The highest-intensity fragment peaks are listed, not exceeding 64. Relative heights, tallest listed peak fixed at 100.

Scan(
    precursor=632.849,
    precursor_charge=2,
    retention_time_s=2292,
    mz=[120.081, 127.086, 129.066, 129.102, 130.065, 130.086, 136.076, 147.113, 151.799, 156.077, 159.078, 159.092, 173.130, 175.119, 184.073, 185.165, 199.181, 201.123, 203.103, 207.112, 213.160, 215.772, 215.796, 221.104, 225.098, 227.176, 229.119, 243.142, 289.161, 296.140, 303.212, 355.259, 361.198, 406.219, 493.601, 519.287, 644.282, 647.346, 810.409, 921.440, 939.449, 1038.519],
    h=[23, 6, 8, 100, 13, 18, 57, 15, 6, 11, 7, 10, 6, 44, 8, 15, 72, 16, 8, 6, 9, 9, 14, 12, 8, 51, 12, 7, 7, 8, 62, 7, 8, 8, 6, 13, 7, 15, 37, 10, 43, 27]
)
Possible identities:
1) LLVEYQTDKR - almost certain, 99%
Modified residues: none | Formula: C56H93N15O18 | Bonds covered: 7 of 9 | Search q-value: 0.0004
Ions assigned: 175.119 [y1], 303.212 [y2], 519.287 [y4], 647.346 [y5], 810.409 [y6], 939.449 [y7], 1038.519 [y8], 227.176 [b2], 921.440 [y7-H2O], 199.181 [a2], 185.165 [int(LV-CO)], 201.123 [int(VE-CO)], 213.160 [int(LV)], 229.119 [int(VE)], 136.076 [Imm-Y]

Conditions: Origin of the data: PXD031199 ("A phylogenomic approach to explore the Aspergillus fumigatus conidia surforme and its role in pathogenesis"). Digestion: trypsin. Acquisition instrument: Q Exactive HF.